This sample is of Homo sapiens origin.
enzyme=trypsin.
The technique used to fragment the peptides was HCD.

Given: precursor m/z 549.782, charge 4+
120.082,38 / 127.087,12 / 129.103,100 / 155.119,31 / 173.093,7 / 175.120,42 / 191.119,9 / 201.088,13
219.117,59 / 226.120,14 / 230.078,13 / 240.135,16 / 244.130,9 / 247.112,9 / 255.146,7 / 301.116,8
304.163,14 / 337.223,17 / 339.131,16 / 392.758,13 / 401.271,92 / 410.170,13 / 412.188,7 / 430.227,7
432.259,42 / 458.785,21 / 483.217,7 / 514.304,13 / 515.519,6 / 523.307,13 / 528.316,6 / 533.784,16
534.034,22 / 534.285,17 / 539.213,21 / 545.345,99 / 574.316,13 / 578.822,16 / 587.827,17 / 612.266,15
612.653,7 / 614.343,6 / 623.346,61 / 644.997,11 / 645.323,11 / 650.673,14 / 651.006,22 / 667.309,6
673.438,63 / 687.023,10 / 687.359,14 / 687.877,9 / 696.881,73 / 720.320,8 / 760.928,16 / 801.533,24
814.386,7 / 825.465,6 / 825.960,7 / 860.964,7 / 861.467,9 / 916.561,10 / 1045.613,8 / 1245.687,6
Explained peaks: imm F 120.082 | int AE-CO 173.093 | y1 175.120 | int AE 201.088 | a2 219.117 | int ND 230.078 | int DK 244.130 | b2 247.112 | int NDA 301.116 | y2 304.163 | y5++ 337.223 | y6-NH3++ 392.758 | y6++ 401.271 | b4-CH4SO 412.188 | y3 432.259 | y7++ 458.785 | y8-H2O++ 514.304 | y8++ 523.307 | y4-NH3 528.316 | prec-CH4SO++++ 533.784 | prec-CH4SO++++ 13C 534.034 | prec-CH4SO++++ 13C2 534.285 | y4 545.345 | y14+++ 574.316 | y9-H2O++ 578.822 | y9++ 587.827 | b6-CH4SO 612.266 | y15+++ 612.653 | y10-H2O++ 614.343 | y10++ 623.346 | y16+++ 650.673 | y16+++ 13C 651.006 | y5 673.438 | y11-H2O++ 687.877 | y11++ 696.881 | y12++ 760.928 | y6 801.533 | y14++ 860.964 | y14++ 13C 861.467 | y7 916.561 | y8 1045.613 | y10 1245.687
Best candidate: M[Oxidation]VNDAEKFAEEDKKLKER (0.99)
Mods: oxidation on M1 | Formula: C93H154N26O33S | Share of listed intensity explained: 74% | Backbone bonds with an ion: 15 of 17 | Protein match: Endoplasmic reticulum chaperone BiP (HSPA5, P11021) | Protein positions: 541-558 | Species: Homo sapiens